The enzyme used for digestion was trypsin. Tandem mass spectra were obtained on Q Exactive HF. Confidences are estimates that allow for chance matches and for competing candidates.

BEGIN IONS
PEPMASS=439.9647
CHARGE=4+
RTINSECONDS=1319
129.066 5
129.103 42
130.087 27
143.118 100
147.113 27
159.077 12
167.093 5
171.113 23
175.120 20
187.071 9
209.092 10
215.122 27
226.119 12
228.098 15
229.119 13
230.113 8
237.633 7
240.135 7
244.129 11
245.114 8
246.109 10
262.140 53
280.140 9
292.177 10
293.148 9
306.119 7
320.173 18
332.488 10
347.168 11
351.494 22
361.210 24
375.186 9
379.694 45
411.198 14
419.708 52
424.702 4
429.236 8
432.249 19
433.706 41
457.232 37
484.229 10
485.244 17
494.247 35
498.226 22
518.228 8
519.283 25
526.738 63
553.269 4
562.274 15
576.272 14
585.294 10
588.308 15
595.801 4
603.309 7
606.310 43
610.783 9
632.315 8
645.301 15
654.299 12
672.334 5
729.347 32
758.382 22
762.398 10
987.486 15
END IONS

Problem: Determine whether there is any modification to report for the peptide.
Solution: The answer is no.

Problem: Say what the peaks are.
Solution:
* 147.113 = y1
* 262.140 = y2
* 361.210 = y3
* 432.249 = y4
* 519.283 = y5
* 606.310 = y6
* 762.398 = y8
* 320.173 = b2
* 457.232 = b3
* 229.119 = b3^2
* 585.294 = b4
* 293.148 = b4^2
* 729.347 = b6
* 433.706 = b7^2
* 498.226 = b8^2
* 332.488 = b8^3
* 526.738 = b9^2
* 351.494 = b9^3
* 576.272 = b10^2
* 129.103 = y1-H2O
* 130.087 = y1-NH3
* 244.129 = y2-H2O
* 245.114 = y2-NH3
* 424.702 = b7-H2O^2
* 518.228 = b9-NH3^2
* 610.783 = b11-H2O^2
* 292.177 = a2
* 429.236 = a3
* 143.118 = int AV-CO
* 159.077 = int SA
* 171.113 = int AV
* 187.071 = int EG
* 228.098 = int SSA-H2O
* 246.109 = int SSA

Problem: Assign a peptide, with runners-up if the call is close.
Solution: RYHQSGHEGVSSAVDK [99%]